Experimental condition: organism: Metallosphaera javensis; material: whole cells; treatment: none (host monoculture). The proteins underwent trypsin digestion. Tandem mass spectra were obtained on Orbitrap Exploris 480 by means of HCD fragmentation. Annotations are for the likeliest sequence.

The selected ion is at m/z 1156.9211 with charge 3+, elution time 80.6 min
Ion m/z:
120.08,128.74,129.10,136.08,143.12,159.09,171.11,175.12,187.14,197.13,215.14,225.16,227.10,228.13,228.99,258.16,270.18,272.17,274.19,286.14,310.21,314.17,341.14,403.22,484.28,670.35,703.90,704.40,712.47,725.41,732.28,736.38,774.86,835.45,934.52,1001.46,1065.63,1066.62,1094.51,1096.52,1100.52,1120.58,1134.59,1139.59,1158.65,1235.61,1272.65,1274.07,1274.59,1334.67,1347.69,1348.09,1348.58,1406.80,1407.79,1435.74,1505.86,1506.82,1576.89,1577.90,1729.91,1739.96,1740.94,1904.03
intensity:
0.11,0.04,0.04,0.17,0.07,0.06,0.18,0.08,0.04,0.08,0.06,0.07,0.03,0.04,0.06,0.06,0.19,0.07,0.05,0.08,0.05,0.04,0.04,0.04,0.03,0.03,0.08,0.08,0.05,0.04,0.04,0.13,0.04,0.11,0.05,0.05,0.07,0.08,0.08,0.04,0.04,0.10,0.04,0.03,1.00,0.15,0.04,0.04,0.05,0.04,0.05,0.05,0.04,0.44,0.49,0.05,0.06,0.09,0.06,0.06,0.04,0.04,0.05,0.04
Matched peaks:
175.12	y1 +R
274.19	y2 +V
725.41	y6
1065.63	y10
1406.80	y13 +PMI
703.90	y13++
1505.86	y14 +V
1576.89	y15 +A
1739.96	y16 +Y
171.11	b2 +VA
270.18	b3 +V
484.28	b5 +VD
670.35	b6 +W
1001.46	b9 +DTD
1100.52	b10 +V
143.12	a2
228.13	GAV internal
314.17	VVD internal
136.08	imm(Y)
159.09	imm(W)
704.40	y13++ M+1
1066.62	y10 M+1
1577.90	y15 M+1
Call: VAVVDWDTDVYMTAYYAVPMIGAVLHTVNVR [0.90]
Elemental formula: C159H242N38O45S2
Theoretical neutral mass: 3467.7258 Da
Precursor error: +4.5 ppm
Matched intensity: 35%
Observed mass: 3467.741 Da
Stretches of unproven order: V1-A2, V4-D5, D7-D9, Y11-Y15, P19-I21, G22-L25, H26-N29